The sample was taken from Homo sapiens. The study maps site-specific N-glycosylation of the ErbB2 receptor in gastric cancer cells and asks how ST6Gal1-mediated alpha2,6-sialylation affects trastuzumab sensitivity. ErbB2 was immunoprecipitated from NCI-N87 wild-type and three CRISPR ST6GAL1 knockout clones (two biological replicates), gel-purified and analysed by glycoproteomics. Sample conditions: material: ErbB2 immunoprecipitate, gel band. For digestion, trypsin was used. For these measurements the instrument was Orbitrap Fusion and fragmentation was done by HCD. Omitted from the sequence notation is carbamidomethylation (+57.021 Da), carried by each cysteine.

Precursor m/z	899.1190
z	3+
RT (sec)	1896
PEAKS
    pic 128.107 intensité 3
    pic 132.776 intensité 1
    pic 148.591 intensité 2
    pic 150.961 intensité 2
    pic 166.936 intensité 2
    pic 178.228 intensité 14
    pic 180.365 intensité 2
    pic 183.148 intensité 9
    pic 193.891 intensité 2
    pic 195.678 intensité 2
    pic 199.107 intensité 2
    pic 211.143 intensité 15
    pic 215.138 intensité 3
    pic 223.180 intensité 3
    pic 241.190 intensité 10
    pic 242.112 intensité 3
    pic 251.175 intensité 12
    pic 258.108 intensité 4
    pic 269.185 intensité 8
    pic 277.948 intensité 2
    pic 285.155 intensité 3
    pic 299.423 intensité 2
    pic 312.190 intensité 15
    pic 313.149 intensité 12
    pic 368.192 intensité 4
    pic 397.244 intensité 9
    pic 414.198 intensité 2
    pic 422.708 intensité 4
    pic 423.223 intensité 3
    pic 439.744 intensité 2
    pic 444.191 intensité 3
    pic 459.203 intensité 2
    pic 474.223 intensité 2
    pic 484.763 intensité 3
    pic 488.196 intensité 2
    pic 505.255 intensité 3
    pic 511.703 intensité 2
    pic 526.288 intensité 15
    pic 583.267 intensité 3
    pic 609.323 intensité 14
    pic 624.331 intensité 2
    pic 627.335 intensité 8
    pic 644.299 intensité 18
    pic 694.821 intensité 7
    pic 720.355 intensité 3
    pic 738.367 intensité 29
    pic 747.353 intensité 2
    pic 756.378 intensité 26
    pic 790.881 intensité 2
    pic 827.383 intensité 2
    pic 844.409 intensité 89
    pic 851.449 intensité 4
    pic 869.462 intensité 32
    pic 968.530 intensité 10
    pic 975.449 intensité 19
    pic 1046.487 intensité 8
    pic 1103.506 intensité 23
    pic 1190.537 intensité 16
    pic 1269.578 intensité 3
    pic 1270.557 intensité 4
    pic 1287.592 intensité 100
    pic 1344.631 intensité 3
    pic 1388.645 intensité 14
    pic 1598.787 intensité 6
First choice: [Acetyl]-LLQETELVEPLTPSGAMPNQAQMR
Probability: 90%
PTMs: acetylation on the N-terminus | Formula: C115H191N31O39S2 | Precursor error: -0.2 ppm | Neutral mass: 2694.335 Da
Explained peaks: y4 (505.26), y6 (747.35), y7 (844.41), y7^2 (422.71), y8 (975.45), y9 (1046.49), y10 (1103.51), y11 (1190.54), y12 (1287.59), y12^2 (644.30), y13 (1388.65), y13^2 (694.82), y15 (1598.79), b2 (269.19), b3 (397.24), b4 (526.29), b5 (627.34), b6 (756.38), b7 (869.46), b8 (968.53), y7-NH3 (827.38), y7-NH3^2 (414.20), y12-H2O (1269.58), y12-NH3 (1270.56), y15-H2O^2 (790.88), b2-H2O (251.18), b5-H2O (609.32), b6-H2O (738.37), b7-H2O (851.45), a1 (128.11), a2 (241.19), int. PL-CO (183.15), int. TP (199.11), int. PL (211.14), int. LT (215.14), int. PSG (242.11), int. QE (258.11), int. PLT (312.19), int. PSGA (313.15), int. PSGAM (444.19), int. QAQM (459.20), int. QETE (488.20)